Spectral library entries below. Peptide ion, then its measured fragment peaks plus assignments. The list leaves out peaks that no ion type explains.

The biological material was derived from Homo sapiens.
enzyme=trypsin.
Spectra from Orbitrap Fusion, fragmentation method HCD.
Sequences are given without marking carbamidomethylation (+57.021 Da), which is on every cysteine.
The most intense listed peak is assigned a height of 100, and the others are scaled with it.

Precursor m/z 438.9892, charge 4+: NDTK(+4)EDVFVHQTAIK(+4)
1) 120.081=100 <F immonium>
2) 133.127=70 <y1-H2O>
3) 134.111=34 <y1-NH3>
4) 151.138=42 <y1>
5) 202.082=10 <a2>
6) 264.221=15 <y2>
7) 351.215=78 <y6^2>
8) 365.193=8 <internal VHQ>
9) 384.202=20 <internal FVH>
10) 400.749=49 <y7^2>
11) 436.307=24 <y4>
12) 474.284=51 <y8^2>
13) 478.244=10 <internal DTK(+4)E>
14) 523.822=10 <y9^2>
15) 547.339=18 <y5-NH3>
16) 564.368=47 <y5>
17) 636.842=9 <y11-H2O^2>
18) 645.845=12 <y11^2>
19) 701.423=77 <y6>
20) 800.490=20 <y7>
21) 947.569=12 <y8>
Match confidence: near certain, 99%

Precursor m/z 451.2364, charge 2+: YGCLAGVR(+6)
1) 133.043=21 <C(cam) immonium>
2) 136.076=92 <Y immonium>
3) 164.112=4 <y1-NH3>
4) 181.139=14 <y1>
5) 193.097=8 <a2>
6) 218.059=5 <internal GC>
7) 221.092=9 <b2>
8) 246.128=11 <internal CL-CO>
9) 263.182=3 <y2-NH3>
10) 274.122=4 <internal CL>
11) 320.202=5 <y3-NH3>
12) 331.143=4 <internal GCL>
13) 337.229=20 <y3>
14) 341.190=2 <y6^2>
15) 345.157=3 <internal CLA>
16) 353.127=4 <a3>
17) 381.122=15 <b3>
18) 391.239=7 <y4-NH3>
19) 402.182=2 <internal GCLA>
20) 408.266=55 <y4>
21) 504.327=3 <y5-NH3>
22) 521.350=46 <y5>
23) 664.361=2 <y6-NH3>
24) 681.381=43 <y6>
25) 721.372=2 <y7-NH3>
26) 738.403=100 <y7>
Match confidence: near certain, 99%

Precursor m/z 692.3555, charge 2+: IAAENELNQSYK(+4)
1) 133.126=22 <y1-H2O>
2) 136.075=47 <Y immonium>
3) 157.133=59 <a2>
4) 185.128=100 <b2>
5) 256.164=29 <b3>
6) 401.237=29 <y3>
7) 643.336=88 <y5>
8) 756.421=84 <y6>
9) 885.468=49 <y7>
10) 999.502=88 <y8>
11) 1128.541=61 <y9>
12) 1199.584=88 <y10>
13) 1270.624=63 <y11>
Match confidence: near certain, 99%